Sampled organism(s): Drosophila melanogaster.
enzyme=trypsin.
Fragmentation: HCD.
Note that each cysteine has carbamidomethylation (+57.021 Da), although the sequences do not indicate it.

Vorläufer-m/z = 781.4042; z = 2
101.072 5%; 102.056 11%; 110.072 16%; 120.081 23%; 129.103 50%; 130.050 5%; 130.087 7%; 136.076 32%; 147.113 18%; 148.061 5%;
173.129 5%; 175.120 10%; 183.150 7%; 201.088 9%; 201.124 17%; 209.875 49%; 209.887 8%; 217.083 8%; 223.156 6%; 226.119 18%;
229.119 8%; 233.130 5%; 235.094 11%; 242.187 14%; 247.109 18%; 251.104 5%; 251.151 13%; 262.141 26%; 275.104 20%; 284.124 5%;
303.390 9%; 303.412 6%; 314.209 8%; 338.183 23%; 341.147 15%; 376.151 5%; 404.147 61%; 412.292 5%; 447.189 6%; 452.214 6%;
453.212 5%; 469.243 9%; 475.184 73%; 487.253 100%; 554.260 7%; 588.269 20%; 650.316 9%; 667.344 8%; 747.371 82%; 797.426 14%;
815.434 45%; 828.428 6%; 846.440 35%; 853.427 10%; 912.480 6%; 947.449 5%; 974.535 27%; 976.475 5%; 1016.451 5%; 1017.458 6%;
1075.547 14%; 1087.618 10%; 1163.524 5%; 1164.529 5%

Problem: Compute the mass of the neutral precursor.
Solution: First m/z − 1.00728, then × 2: 1560.794 Da.

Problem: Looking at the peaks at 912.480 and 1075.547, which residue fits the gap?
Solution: They sit 163.067 apart, and that matches tyrosine (Y) (residue mass 163.063).

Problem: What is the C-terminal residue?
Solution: K, that is, lysine.

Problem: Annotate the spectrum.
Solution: y1 +K (147.11); y2 +D (262.14); y4 +PQ (487.25); y5 +Y (650.32); y6 +P (747.37); y7 +V (846.44); y8 +K (974.54); y9 +L (1087.62); b2 +[Gln->pyro-Glu]-QY (275.10); b3 +E (404.15); b4 +A (475.18); b5 +L (588.27); b7 +KV (815.43); b8 +P (912.48); b9 +Y (1075.55); y1-18 (129.10); y1-17 (130.09); y4-18 (469.24); y7-18 (828.43); b7-18 (797.43); a2 (247.11); a3 (376.15); a4 (447.19); int. EA (201.09); int. PQ (226.12); int. LK (242.19); int. PQD (341.15); int. ALKV (412.29); imm(Q) (101.07); imm(E) (102.06); imm(Y) (136.08)

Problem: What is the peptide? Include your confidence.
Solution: [Gln->pyro-Glu]-QYEALKVPYPQDK
Estimated confidence: confident, 99%

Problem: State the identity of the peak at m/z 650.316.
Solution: That's y5 at m/z 650.316, in other words the last 5 residues (YPQDK), charge 1+.

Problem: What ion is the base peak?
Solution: m/z 487.253 is identified as y4, representing the last 4 residues (PQDK), charge 1+.

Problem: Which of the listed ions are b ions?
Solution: b2, b3, b4, b5, b7, b8 and b9.